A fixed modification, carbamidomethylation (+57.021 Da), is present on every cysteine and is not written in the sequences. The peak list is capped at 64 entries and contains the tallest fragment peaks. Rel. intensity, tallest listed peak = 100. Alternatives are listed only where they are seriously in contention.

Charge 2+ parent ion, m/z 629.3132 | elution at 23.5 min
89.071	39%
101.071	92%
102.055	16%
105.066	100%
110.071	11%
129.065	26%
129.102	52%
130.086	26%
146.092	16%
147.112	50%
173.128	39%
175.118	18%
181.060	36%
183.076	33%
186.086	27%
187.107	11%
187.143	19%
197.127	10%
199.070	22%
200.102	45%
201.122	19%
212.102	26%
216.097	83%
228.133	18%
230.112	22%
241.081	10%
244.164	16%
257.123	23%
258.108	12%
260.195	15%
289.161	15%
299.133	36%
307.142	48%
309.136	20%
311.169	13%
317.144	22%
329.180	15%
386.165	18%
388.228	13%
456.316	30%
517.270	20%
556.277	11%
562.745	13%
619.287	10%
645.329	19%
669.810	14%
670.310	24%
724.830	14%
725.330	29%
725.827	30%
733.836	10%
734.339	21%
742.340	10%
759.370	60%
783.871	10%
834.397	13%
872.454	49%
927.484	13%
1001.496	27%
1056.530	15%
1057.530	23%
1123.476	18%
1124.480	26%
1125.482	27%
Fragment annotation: 101.07 a2, 759.37 y6, 872.45 y7, 1001.50 y8, 129.07 b2, 257.12 b3, 517.27 y4, 645.33 y5, 386.17 b4, 175.12 y1, 102.06 immonium E, 289.16 y2, 388.23 y3, 556.28 y9-H2O(2+), 742.34 y6-NH3
Putative peptide: AGQELNQEVNR, almost certain, 99%
Modified residues: none; Precursor error: +0.7 ppm; Bond coverage: 9 of 10; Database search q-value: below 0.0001; Taxon: Sparus aurata; Measured neutral mass: 1256.612 Da; Order taken from the database: A1-G2

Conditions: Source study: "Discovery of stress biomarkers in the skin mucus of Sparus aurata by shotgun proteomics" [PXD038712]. Origin (species): Sparus aurata. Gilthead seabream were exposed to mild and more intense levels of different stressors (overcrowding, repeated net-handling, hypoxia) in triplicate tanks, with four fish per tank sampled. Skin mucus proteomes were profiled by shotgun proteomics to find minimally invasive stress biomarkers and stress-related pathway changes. Proteins were subjected to digestion with trypsin. Instrument = Q Exactive.